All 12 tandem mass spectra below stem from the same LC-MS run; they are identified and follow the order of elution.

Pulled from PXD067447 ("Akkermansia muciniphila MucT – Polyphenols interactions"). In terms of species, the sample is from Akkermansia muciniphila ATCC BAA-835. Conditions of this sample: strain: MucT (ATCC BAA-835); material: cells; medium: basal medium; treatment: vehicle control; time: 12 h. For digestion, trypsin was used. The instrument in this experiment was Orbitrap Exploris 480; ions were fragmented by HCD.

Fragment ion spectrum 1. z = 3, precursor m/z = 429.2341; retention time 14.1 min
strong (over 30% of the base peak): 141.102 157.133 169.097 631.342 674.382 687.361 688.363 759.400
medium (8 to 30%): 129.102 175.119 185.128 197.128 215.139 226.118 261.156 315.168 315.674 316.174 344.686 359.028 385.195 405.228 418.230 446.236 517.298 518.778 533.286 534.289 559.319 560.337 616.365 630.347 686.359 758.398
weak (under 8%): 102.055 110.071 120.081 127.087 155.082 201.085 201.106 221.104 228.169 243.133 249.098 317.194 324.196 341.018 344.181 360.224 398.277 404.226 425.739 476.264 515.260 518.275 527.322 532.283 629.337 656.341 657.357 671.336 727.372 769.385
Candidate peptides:
1. GKAQAEAALEAAR (fairly high, 90%)
Modified residues: none; Measured neutral mass: 1284.680 Da
Marked peaks: 175.119 y1; 317.194 y3; 446.236 y4; 559.319 y5; 630.347 y6; 515.260 y10 2+; 656.341 b7; 727.372 b8; 169.097 b2-NH3; 120.081 b3-H2O 2+; 102.055 imm. E

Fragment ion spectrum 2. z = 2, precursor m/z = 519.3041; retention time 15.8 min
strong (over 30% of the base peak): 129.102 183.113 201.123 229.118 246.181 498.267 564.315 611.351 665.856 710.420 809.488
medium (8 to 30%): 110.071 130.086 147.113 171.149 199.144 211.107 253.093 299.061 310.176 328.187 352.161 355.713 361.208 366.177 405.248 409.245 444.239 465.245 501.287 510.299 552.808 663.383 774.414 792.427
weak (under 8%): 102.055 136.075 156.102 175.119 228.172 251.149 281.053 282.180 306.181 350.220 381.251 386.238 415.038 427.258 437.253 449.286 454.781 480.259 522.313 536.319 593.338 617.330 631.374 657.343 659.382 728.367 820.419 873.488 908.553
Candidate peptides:
1. EVVVLHDVK (high, 99%)
Modified residues: none; Measured neutral mass: 1036.594 Da
Marked peaks: 147.113 y1; 246.181 y2; 361.208 y3; 498.267 y4; 611.351 y5; 306.181 y5 2+; 710.420 y6; 355.713 y6 2+; 809.488 y7; 405.248 y7 2+; 908.553 y8; 454.781 y8 2+; 229.118 b2; 328.187 b3; 427.258 b4; 792.427 b7; 129.102 y1-H2O; 130.086 y1-NH3; 228.172 y2-H2O; 480.259 y4-H2O; 593.338 y5-H2O; 211.107 b2-H2O; 310.176 b3-H2O; 409.245 b4-H2O; 659.382 b6-H2O; 774.414 b7-H2O; 873.488 b8-H2O; 102.055 a1; 201.123 a2; 510.299 prec-H2O 2+; 171.149 internal-VV-CO; 199.144 internal-VV; 251.149 internal-LH; 253.093 internal-HD; 350.220 internal-VLH; 352.161 internal-HDV; 366.177 internal-LHD; 449.286 internal-VVLH; 465.245 internal-VLHD; 110.071 imm. H

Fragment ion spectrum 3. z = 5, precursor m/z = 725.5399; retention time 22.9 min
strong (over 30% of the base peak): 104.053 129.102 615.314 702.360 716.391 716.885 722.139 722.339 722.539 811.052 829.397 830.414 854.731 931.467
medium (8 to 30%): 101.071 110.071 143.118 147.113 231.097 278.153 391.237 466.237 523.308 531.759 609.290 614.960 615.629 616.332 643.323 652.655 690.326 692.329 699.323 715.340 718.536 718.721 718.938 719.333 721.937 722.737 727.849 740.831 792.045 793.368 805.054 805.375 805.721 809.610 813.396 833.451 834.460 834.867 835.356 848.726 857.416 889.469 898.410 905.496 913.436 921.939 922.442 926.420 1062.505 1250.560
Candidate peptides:
1. GLSHKHQSQNHEAMKEIGMTEGMMTQSSHLMK (high, 99%)
Modified residues: none; Measured neutral mass: 3622.663 Da
Marked peaks: 147.113 y1; 278.153 y2; 391.237 y3; 702.360 y6; 830.414 y7; 931.467 y8; 466.237 y8 2+; 1062.505 y9; 531.759 y9 2+; 1250.560 y11; 740.831 y13 2+; 834.867 y15 2+; 692.329 b12 2+; 727.849 b13 2+; 793.368 b14 2+; 857.416 b15 2+; 921.939 b16 2+; 614.960 b16 3+; 652.655 b17 3+; 715.340 b19 3+; 792.045 b21 3+; 811.052 b22 3+; 854.731 b23 3+; 898.410 b24 3+; 129.102 y1-H2O; 813.396 y7-NH3; 643.323 b6-NH3; 719.333 b13-NH3 2+; 913.436 b16-NH3 2+; 143.118 a2; 721.937 prec-H2O 5+; 722.139 prec-NH3 5+; 231.097 internal-TE; 101.071 imm. Q; 104.053 imm. M; 110.071 imm. H; 722.339 prec-NH3 5+ M+1; 722.539 prec-NH3 5+ M+2; 722.737 prec-NH3 5+ M+3; 922.442 b16 2+ M+1

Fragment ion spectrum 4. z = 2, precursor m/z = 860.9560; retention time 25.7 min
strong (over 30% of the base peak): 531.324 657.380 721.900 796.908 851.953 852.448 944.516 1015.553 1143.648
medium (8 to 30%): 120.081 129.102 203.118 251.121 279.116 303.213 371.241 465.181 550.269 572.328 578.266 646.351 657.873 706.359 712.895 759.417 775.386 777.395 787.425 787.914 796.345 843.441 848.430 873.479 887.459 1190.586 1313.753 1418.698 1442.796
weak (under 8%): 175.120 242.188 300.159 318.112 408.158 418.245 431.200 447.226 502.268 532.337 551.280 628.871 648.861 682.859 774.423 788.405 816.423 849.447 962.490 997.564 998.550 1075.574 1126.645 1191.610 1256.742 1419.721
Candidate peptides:
1. FMEGLKAANIDLDRK (high, 99%)
Modified residues: none; Measured neutral mass: 1719.897 Da
Marked peaks: 303.213 y2; 418.245 y3; 531.324 y4; 646.351 y5; 873.479 y7; 944.516 y8; 1015.553 y9; 1143.648 y10; 572.328 y10 2+; 1256.742 y11; 628.871 y11 2+; 1313.753 y12; 657.380 y12 2+; 1442.796 y13; 721.900 y13 2+; 787.425 y14 2+; 279.116 b2; 408.158 b3; 465.181 b4; 578.266 b5; 706.359 b6; 777.395 b7; 848.430 b8; 1190.586 b11; 1418.698 b13; 129.102 y1-H2O; 648.861 y12-NH3 2+; 712.895 y13-H2O 2+; 251.121 a2; 550.269 a5; 851.953 prec-H2O 2+; 852.448 prec-NH3 2+; 242.188 internal-LK; 318.112 internal-MEG; 120.081 imm. F

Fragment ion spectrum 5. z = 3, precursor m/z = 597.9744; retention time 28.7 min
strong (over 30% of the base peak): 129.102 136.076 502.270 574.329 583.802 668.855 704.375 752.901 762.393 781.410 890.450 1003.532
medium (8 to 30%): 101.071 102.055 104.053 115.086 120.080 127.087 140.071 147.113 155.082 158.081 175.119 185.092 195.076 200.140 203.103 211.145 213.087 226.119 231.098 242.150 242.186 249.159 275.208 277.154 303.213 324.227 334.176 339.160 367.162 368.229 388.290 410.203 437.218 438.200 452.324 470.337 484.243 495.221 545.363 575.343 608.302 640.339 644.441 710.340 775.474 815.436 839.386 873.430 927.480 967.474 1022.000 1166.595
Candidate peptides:
1. ETGPAGLYLQGMGVDRK (high, 99%)
Modified residues: none; Measured neutral mass: 1790.901 Da
Marked peaks: 147.113 y1; 303.213 y2; 574.329 y5; 762.393 y7; 890.450 y8; 1003.532 y9; 502.270 y9 2+; 1166.595 y10; 583.802 y10 2+; 640.339 y11 2+; 668.855 y12 2+; 704.375 y13 2+; 752.901 y14 2+; 781.410 y15 2+; 231.098 b2; 129.102 y1-H2O; 873.430 y8-NH3; 437.218 y8-NH3 2+; 213.087 b2-H2O; 367.162 b4-H2O; 438.200 b5-H2O; 495.221 b6-H2O; 608.302 b7-H2O; 102.055 a1; 203.103 a2; 127.087 internal-GP-CO; 155.082 internal-GP; 226.119 internal-GPA; 242.150 internal-LQ; 249.159 internal-LY-CO; 277.154 internal-LY; 334.176 internal-GLY; 101.071 imm. Q; 104.053 imm. M; 136.076 imm. Y

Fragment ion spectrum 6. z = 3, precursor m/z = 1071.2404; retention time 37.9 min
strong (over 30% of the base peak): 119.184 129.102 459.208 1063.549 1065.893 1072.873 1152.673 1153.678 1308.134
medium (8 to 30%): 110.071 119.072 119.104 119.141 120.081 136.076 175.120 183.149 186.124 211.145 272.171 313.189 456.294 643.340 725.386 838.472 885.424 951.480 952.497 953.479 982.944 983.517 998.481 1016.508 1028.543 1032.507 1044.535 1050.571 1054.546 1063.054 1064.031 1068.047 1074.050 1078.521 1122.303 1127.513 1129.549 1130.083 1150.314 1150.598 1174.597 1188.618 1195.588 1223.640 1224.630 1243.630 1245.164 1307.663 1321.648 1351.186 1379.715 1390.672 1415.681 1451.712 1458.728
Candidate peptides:
1. MLRQPPVLDMEGGIKLTHELDIPGDLAPR (fairly high, 90%)
Modified residues: none; Measured neutral mass: 3210.699 Da
Marked peaks: 175.120 y1; 272.171 y2; 456.294 y4; 725.386 y7; 838.472 y8; 1245.164 y23 2+; 1050.571 b9; 1130.083 b20 2+; 110.071 imm. H

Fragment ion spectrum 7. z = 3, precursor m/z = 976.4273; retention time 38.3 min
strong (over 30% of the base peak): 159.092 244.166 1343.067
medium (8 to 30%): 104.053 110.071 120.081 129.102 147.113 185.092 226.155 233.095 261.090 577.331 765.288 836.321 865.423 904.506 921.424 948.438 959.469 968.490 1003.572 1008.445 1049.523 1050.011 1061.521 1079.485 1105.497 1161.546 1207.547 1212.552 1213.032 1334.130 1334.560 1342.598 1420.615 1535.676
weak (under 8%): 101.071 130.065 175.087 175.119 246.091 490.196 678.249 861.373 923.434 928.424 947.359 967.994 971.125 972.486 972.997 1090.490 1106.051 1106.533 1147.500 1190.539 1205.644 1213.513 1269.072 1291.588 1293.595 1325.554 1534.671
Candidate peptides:
1. EMMNTGWRVWENWQASGMDMKDPK (fairly high, 90%)
Modified residues: none; Measured neutral mass: 2926.260 Da
Marked peaks: 147.113 y1; 244.166 y2; 921.424 y8; 1008.445 y9; 1079.485 y10; 1207.547 y11; 261.090 b2; 1105.497 b9; 1420.615 b11; 1534.671 b12; 129.102 y1-H2O; 226.155 y2-H2O; 233.095 a2; 490.196 internal-DMKD; 101.071 imm. Q; 104.053 imm. M; 159.092 imm. W; 1535.676 b12 M+1

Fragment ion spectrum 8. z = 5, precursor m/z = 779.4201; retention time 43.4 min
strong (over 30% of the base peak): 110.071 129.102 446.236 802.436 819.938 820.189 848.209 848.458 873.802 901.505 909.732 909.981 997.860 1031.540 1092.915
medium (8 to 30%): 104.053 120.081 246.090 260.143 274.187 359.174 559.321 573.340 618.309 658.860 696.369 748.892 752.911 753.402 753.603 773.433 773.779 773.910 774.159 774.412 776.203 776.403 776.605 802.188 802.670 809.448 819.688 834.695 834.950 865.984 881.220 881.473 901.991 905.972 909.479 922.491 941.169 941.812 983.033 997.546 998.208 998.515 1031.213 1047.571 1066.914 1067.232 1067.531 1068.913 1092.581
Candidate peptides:
1. MKNMIALTGIGYDIHRFAEVPRPLM(ox)LGGVHIPSSR (fairly high, 85%)
Modified residues: oxidation on M25; Measured neutral mass: 3892.064 Da
Marked peaks: 446.236 y4; 559.321 y5; 696.369 y6; 909.479 y9; 997.546 y27 3+; 1031.213 y28 3+; 1068.913 y29 3+; 1092.581 y30 3+; 260.143 b2; 618.309 b5; 802.436 b7; 922.491 y17-NH3 2+; 1031.540 y19-NH3 2+; 359.174 internal-NMI; 104.053 imm. M; 110.071 imm. H; 120.081 imm. F; 1092.915 y30 3+ M+1

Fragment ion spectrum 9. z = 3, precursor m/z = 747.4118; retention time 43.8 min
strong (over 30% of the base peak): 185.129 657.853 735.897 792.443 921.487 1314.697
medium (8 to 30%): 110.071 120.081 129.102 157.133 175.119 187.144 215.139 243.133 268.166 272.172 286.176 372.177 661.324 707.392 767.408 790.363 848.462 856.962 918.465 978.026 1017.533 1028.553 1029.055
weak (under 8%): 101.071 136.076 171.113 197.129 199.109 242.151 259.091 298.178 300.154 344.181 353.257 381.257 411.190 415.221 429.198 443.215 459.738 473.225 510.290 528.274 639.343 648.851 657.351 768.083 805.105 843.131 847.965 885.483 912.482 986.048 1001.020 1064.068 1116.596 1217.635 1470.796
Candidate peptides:
1. IATLEELGVPTVVKEFAHMR (high, 99%)
Modified residues: none; Measured neutral mass: 2239.214 Da
Marked peaks: 175.119 y1; 443.215 y3; 661.324 y5; 790.363 y6; 918.465 y7; 459.738 y7 2+; 1017.533 y8; 1116.596 y9; 1217.635 y10; 1314.697 y11; 657.853 y11 2+; 707.392 y12 2+; 1470.796 y13; 735.897 y13 2+; 792.443 y14 2+; 856.962 y15 2+; 921.487 y16 2+; 978.026 y17 2+; 1028.553 y18 2+; 1064.068 y19 2+; 185.129 b2; 286.176 b3; 657.351 b6; 648.851 y11-H2O 2+; 847.965 y15-H2O 2+; 848.462 y15-NH3 2+; 912.482 y16-H2O 2+; 268.166 b3-H2O; 381.257 b4-H2O; 510.290 b5-H2O; 639.343 b6-H2O; 157.133 a2; 171.113 internal-LG; 187.144 internal-TL-CO; 197.129 internal-VP; 199.109 internal-PT; 215.139 internal-TL; 243.133 internal-LE; 259.091 internal-EE; 298.178 internal-VPT; 300.154 internal-ELG; 344.181 internal-TLE; 372.177 internal-LEE; 415.221 internal-ATLE; 429.198 internal-EELG; 473.225 internal-TLEE; 110.071 imm. H; 120.081 imm. F; 1029.055 y18 2+ M+1

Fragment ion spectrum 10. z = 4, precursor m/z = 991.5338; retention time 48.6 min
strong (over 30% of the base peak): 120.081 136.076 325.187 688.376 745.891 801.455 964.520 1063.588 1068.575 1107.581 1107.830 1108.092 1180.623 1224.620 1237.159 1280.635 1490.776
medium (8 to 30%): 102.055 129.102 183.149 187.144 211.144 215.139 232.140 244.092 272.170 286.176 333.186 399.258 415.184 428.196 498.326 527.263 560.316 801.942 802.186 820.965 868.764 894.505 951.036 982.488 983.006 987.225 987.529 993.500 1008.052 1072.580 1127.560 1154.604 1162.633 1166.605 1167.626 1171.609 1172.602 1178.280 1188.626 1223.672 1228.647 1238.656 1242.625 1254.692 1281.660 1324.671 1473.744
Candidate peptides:
1. TLALVGKNSKGELTLDFINESELPLNCVYIQNLTGR (high, 99%)
Modified residues: none; Measured neutral mass: 3962.106 Da
Marked peaks: 232.140 y2; 333.186 y3; 560.316 y5; 688.376 y6; 801.455 y7; 964.520 y8; 1063.588 y9; 1166.605 y10; 1280.635 y11; 1490.776 y13; 745.891 y13 2+; 215.139 b2; 286.176 b3; 399.258 b4; 498.326 b5; 820.965 b16 2+; 894.505 b17 2+; 951.036 b18 2+; 1008.052 b19 2+; 1072.580 b20 2+; 1180.623 b22 2+; 1237.159 b23 2+; 1473.744 y13-NH3; 1107.581 b21-NH3 2+; 1171.609 b22-H2O 2+; 1228.647 b23-NH3 2+; 187.144 a2; 183.149 internal-LP-CO; 211.144 internal-LP; 244.092 internal-NE; 325.187 internal-PLN; 428.196 internal-PLNC; 527.263 internal-PLNCV; 102.055 imm. E; 120.081 imm. F; 136.076 imm. Y

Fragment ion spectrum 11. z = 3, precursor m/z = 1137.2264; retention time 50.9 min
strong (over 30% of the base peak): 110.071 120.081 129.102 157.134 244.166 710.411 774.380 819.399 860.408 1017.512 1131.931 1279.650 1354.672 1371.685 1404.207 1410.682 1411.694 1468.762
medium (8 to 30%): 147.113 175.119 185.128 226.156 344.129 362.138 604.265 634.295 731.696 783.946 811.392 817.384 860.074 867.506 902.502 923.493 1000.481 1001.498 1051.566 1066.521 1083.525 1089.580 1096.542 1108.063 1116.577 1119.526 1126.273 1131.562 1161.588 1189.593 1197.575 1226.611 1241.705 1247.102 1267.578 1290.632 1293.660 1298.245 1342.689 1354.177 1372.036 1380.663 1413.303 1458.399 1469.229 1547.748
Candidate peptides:
1. ETMIEVSKDYPDVELLHMYVDNAAMQLVR (fairly high, 90%)
Modified residues: none; Measured neutral mass: 3408.657 Da
Marked peaks: 175.119 y1; 902.502 y8; 1017.512 y9; 1116.577 y10; 1279.650 y11; 1410.682 y12; 1547.748 y13; 774.380 y13 2+; 1001.498 y17 2+; 1354.177 y23 2+; 362.138 b3; 604.265 b5; 1000.481 b17 2+; 344.129 b3-H2O; 1131.562 prec-NH3 3+; 110.071 imm. H; 1354.672 y23 2+ M+1; 1411.694 y12 M+1

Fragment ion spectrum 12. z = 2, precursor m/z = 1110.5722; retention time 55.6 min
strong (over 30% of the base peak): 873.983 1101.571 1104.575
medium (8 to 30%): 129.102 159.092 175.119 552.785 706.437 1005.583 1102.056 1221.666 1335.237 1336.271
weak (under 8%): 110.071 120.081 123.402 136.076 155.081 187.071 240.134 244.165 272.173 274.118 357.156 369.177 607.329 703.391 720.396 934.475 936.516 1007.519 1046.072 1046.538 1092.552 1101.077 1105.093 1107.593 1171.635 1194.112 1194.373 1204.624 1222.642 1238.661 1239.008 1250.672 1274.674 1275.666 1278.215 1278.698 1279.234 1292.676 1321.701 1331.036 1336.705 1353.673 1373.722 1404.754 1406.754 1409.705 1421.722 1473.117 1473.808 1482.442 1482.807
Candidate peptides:
1. EAASDPMLLATDLADYLVRR (fairly high, 90%)
Modified residues: none; Measured neutral mass: 2219.130 Da
Marked peaks: 175.119 y1; 706.437 y5; 1005.583 y8; 1221.666 y10; 703.391 y12 2+; 873.983 y15 2+; 1204.624 y10-NH3; 1274.674 y11-H2O; 1275.666 y11-NH3; 1101.571 prec-H2O 2+; 1102.056 prec-NH3 2+; 136.076 imm. Y